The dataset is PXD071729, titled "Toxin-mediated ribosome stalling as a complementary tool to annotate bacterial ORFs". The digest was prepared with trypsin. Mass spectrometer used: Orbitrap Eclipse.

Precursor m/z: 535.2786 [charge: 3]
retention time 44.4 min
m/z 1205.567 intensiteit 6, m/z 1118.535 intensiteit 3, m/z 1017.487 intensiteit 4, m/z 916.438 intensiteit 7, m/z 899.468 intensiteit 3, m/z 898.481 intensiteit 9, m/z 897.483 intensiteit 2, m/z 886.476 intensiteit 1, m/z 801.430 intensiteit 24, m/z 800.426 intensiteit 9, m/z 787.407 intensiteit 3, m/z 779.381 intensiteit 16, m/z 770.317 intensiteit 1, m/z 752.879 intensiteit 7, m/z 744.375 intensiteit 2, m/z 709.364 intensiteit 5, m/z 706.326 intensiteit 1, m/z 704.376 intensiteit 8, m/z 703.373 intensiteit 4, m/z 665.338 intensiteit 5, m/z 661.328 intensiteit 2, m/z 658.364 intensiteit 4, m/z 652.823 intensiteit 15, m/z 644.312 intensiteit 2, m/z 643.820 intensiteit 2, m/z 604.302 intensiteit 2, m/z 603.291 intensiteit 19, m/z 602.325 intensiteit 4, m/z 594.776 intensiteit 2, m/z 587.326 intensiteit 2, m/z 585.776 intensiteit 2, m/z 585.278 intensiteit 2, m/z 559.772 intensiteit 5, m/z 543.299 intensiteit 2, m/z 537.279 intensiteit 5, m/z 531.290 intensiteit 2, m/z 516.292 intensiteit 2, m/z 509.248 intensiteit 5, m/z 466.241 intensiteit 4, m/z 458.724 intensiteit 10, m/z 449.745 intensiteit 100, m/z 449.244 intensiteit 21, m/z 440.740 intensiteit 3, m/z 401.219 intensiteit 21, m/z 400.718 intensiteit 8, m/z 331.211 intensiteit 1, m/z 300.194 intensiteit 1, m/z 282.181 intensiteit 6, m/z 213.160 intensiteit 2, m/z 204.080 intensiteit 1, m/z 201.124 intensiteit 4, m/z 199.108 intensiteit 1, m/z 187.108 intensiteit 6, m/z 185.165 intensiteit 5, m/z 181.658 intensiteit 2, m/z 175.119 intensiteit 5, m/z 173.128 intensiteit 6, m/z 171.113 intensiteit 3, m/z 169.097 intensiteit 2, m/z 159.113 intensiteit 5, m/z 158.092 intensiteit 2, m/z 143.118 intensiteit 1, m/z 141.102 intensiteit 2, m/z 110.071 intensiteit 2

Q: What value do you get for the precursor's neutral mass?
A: M = (m/z − 1.00728) × 3 = 1602.814 Da.

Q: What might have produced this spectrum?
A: VSIVSTTHNQAGYAR, 0.99

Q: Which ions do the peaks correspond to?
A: immonium H at 110.071; y1-NH3 at 158.092; a2 at 159.113; b2-H2O at 169.097; y1 at 175.119; b2 at 187.108; b3-H2O at 282.181; b3 at 300.194; y8++ at 458.724; y4 at 466.241; y9++ at 509.248; y5 at 537.279; y10++ at 559.772; y11-NH3++ at 594.776; y11++ at 603.291; y12-H2O++ at 643.820; y12-NH3++ at 644.312; y12++ at 652.823; y6 at 665.338; y13++ at 709.364; y14++ at 752.879; y7 at 779.381; y8 at 916.438; y9 at 1017.487; y10 at 1118.535; y11 at 1205.567
Apparently also in the isolation window: VAPPTAAEVGR [z=2] - b2 at 171.113; y3 at 331.211; y5 at 531.290; y6 at 602.325; y7 at 703.373; y8 at 800.426; y9 at 897.483